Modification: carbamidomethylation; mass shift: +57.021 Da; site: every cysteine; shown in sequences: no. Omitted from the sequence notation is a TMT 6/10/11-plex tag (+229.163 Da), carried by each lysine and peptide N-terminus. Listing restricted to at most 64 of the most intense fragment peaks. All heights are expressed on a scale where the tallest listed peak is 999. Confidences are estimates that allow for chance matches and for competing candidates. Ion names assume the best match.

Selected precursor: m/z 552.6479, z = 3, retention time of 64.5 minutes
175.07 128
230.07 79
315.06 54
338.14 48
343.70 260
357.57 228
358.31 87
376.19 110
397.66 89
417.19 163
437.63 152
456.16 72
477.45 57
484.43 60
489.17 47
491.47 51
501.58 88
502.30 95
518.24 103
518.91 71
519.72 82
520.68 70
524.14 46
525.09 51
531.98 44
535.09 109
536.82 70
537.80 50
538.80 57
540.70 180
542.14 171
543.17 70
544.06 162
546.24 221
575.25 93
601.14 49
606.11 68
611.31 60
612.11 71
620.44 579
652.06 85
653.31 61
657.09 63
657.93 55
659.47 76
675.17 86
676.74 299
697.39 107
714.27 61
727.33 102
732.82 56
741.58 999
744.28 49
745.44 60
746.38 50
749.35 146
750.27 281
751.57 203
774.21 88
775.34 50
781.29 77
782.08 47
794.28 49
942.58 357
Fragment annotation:
175.07	y1
338.14	y5²⁺
417.19	y3
491.47	b7²⁺
546.24	y4
620.44	b9²⁺
675.17	y5
676.74	b10²⁺
697.39	b4-NH3
741.58	b11²⁺
774.21	y6
775.34	y6 iso1
942.58	y8
Best candidate: LSQRPAVEELER [almost certain, 99%]
Precursor mass error: +0.8 ppm
Observed mass: 1654.922 Da

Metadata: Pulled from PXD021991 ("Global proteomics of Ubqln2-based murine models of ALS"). Species listed for the study: Homo sapiens and Mus musculus. Experimental condition: material: hippocampus; tmt channels: Ubqln2 knockout and wild type littermates mixed; method: TMT10-plex SPS-MS3, Orbitrap Fusion; fraction: 12. Peptides were generated by digestion with trypsin. Acquired with CID fragmentation. Fragment m/z values are accurate only to about 0.5.